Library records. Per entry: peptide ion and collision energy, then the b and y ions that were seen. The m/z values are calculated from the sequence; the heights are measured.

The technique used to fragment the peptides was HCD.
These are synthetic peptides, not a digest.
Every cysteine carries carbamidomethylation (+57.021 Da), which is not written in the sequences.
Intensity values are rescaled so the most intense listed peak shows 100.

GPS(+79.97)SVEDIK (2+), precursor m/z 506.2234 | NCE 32
147.113	66	y1
155.081	37	b2
260.197	100	y2
302.171	5	y5++
322.080	14	b3
375.224	17	y3
477.713	20	y8++
504.266	36	y4
603.335	30	y5
690.367	34	y6
752.250	5	b7
857.365	10	y7

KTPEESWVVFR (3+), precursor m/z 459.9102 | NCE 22
175.119	4	y1
211.132	7	y3++
230.150	5	b2
260.666	14	y4++
322.187	26	y2
336.664	2	b6++
353.705	9	y5++
397.221	2	y6++
421.256	100	y3
429.703	12	b7++
456.245	6	b4
479.237	4	b8++
520.324	76	y4
574.790	5	y9++
585.288	12	b5
625.314	2	y10++
672.320	27	b6
706.404	12	y5
793.436	4	y6
858.399	40	b7
957.468	8	b8

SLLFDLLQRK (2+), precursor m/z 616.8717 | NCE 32
147.113	2	y1
201.123	89	b2
303.214	9	y2
314.207	38	b3
329.224	5	y5++
386.737	6	y6++
431.272	17	y3
460.272	35	y7++
461.276	3	b4
516.814	60	y8++
544.357	27	y4
573.356	8	y9++
576.303	5	b5
657.441	43	y5
689.387	2	b6
772.468	70	y6
919.536	100	y7
1032.620	50	y8
1086.631	2	b9

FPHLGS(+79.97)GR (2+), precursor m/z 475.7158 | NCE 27
175.119	14	y1
232.140	12	y2
245.128	9	b2
353.655	100	y6++
382.187	8	b3
402.182	30	y7++
456.160	6	y4
495.271	5	b4
569.244	9	y5
706.303	11	y6

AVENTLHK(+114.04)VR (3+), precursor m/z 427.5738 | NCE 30
171.113	25	b2
175.119	15	y1
274.187	16	y2
327.196	25	y4++
383.738	10	y5++
434.262	16	y6++
491.283	34	y7++
516.325	42	y3
555.804	100	y8++
605.339	26	y9++
653.384	83	y4
766.468	22	y5
867.516	14	y6
981.559	4	y7

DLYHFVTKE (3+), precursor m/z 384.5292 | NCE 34
148.060	63	y1
189.105	1	y3++
229.118	15	b2
276.155	61	y2
377.203	65	y3
380.703	100	y6++
462.235	41	y7++
476.271	19	y4
518.777	1	y8++
529.241	3	b4
623.340	37	y5
760.399	7	y6

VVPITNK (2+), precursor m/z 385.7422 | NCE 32
147.113	26	y1
199.144	30	b2
261.156	30	y2
286.674	100	y5++
362.203	95	y3
475.287	40	y4
572.340	100	y5
671.409	1	y6

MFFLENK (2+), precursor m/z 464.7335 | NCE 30
147.113	18	y1
261.156	100	y2
279.116	67	b2
390.198	44	y3
426.185	31	b3
503.282	26	y4
650.351	28	y5
797.419	13	y6

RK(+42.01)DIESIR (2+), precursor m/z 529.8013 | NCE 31
175.119	100	y1
288.203	4	y2
327.214	6	b2
342.687	4	b5++
375.235	55	y3
386.203	10	b6++
442.241	82	b3
504.278	8	y4
555.325	18	b4
617.362	80	y5
684.367	70	b5
732.389	18	y6
771.400	66	b6
884.484	42	b7
902.494	32	y7

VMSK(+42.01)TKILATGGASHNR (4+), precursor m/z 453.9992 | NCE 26
213.614	2	y3++
231.116	8	b2
257.130	10	y4++
289.162	2	y2
321.159	6	y6++
349.670	18	y7++
400.194	19	y8++
426.221	9	y3
435.712	12	y9++
492.254	12	y10++
513.253	14	y4
528.294	100	y15+++
548.797	3	y11++
571.974	55	y16+++
584.290	7	y5
589.301	7	b5
612.844	4	y12++
641.311	12	y6
663.368	11	y13++
698.333	23	y7
748.421	3	y14++
791.937	4	y15++
799.381	10	y8
830.480	3	b7
870.418	7	y9

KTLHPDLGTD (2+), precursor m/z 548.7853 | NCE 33
134.045	27	y1
230.150	5	b2
235.092	47	y2
292.114	9	y3
343.234	6	b3
346.690	17	b6++
403.232	10	b7++
405.198	8	y4
431.743	23	b8++
480.293	100	b4
482.267	22	b9++
577.346	2	b5
617.278	61	y6
692.373	16	b6
754.337	7	y7
805.457	14	b7
862.478	24	b8
867.421	3	y8
963.526	5	b9
968.468	8	y9

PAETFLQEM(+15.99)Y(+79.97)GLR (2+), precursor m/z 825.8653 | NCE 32
169.097	87	b2
175.119	25	y1
288.203	3	y2
298.140	100	b3
345.224	12	y3
399.187	49	b4
546.256	30	b5
553.241	10	y8++
588.254	12	y4
626.775	4	y9++
659.340	13	b6
735.290	17	y5
787.398	6	b7
864.332	16	y6
992.391	12	y7
1105.475	50	y8
1252.543	29	y9
1353.591	19	y10
1482.633	8	y11
1553.671	6	y12

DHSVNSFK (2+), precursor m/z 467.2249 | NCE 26
147.113	20	y1
253.093	12	b2
294.181	7	y2
320.638	2	b6++
340.125	6	b3
381.213	5	y3
409.711	37	y7++
439.194	2	b4
495.256	10	y4
553.237	3	b5
594.325	14	y5
640.269	7	b6
681.357	100	y6
787.337	5	b7